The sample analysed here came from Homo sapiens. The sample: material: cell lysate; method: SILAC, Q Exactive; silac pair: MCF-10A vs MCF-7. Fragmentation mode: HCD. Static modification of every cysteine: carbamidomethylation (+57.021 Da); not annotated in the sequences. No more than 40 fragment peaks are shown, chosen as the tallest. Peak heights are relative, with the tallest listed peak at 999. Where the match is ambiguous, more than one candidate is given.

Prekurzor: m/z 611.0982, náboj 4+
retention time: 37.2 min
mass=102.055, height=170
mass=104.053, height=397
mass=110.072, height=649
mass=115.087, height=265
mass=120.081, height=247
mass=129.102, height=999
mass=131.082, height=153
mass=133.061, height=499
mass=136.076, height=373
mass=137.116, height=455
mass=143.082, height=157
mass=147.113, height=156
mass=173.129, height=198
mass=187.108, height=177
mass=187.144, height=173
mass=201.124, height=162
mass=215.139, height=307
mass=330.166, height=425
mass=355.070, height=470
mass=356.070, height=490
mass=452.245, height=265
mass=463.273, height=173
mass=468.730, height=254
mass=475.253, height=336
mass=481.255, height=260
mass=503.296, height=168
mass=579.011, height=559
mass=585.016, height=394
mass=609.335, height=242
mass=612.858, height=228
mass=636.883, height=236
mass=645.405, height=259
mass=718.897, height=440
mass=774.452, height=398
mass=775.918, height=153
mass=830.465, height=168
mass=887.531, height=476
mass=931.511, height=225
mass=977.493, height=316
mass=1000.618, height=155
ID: AAKKHLEINPDHSIIETLRQK
Posterior probability: 0.99
Modifications: none | Error: +3.5 ppm | Protein: Heat shock protein HSP 90-alpha (HSP90AA1, P07900) | Location: 629-649
Fragment annotation: 129.102 [y1-H2O]; 110.072 [immonium H]; 887.531 [y7]; 718.897 [y12²⁺]; 774.452 [y6]; 115.087 [a2]; 452.245 [b12³⁺]; 481.255 [b13³⁺]; 645.405 [y5]; 609.335 [b11²⁺]; 612.858 [y10²⁺]; 102.055 [immonium E]; 503.296 [b9²⁺]; 143.082 [b2]; 147.113 [y1]; 1000.618 [y8]; 775.918 [y13²⁺]